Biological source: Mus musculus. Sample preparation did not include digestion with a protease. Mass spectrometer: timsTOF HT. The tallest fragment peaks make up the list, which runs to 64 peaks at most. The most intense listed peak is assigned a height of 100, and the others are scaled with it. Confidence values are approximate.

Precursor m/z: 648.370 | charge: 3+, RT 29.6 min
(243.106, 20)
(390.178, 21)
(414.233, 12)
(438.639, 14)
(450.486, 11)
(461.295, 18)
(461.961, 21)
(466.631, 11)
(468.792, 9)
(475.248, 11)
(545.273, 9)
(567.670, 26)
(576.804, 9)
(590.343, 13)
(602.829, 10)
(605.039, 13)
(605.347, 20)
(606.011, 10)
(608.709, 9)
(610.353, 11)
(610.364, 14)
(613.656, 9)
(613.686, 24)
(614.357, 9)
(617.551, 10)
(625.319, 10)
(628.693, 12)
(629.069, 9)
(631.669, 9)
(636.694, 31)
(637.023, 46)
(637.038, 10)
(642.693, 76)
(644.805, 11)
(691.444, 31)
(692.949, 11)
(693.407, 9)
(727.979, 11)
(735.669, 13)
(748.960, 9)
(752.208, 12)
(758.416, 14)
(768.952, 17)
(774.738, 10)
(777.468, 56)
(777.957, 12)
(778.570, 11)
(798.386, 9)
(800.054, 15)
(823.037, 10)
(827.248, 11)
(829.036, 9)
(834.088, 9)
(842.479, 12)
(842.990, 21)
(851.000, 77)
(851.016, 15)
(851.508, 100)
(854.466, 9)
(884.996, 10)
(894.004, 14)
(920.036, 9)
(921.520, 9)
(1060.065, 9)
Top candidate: NQFGDSQQLRLVRILR
Certainty: 90%
Close rivals: nothing close
Calculated monoisotopic mass: 1942.0861 Da | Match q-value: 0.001 | Order not shown by the fragments: S6-L15
Annotation: 243.106 [b2]; 390.178 [b3]; 567.670 [y14^3]; 610.353 [y15^3]; 642.693 [precursor-NH3^3]; 691.444 [y11^2]; 748.960 [y12^2]; 768.952 [y13-NH3^2]; 777.468 [y13^2]; 842.479 [y14-NH3^2]; 851.000 [y14^2]; 851.508 [y14^2 13C]; 884.996 [b15^2]